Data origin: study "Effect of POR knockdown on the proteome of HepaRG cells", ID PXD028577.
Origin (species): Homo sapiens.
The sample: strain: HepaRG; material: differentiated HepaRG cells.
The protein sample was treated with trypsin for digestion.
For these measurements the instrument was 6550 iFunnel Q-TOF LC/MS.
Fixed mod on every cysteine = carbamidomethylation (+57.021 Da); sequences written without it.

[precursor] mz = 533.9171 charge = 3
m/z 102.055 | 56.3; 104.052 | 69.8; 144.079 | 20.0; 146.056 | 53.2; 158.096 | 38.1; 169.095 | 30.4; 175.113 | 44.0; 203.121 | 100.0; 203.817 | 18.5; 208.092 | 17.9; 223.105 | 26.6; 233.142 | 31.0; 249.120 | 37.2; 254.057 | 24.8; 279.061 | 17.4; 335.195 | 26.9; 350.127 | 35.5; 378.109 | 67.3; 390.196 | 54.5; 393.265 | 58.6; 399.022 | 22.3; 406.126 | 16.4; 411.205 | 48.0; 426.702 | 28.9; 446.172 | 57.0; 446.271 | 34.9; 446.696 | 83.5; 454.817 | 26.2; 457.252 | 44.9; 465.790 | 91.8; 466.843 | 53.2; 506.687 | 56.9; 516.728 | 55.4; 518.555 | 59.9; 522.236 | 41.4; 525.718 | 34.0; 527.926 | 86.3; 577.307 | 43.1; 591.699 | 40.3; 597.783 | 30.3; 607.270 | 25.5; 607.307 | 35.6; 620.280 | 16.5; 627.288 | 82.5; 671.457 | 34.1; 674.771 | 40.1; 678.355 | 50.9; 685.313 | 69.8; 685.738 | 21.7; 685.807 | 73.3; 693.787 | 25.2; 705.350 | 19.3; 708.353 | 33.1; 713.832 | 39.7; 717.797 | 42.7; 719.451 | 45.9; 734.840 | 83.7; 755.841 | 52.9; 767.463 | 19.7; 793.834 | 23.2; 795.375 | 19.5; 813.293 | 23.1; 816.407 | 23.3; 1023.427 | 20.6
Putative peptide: MVGVPAALDMMLTGR + a calcium ion in place of two protons (+37.947 Da) (site open)
Probability: 0.40
Peaks accounted for: Imm-M = 104.052; a2 = 203.121; y4 = 446.271; y5 = 577.307; y11 2+ = 607.270; y13 2+ = 685.313; y6 = 708.353; y14 2+ = 734.840; b10 = 1023.427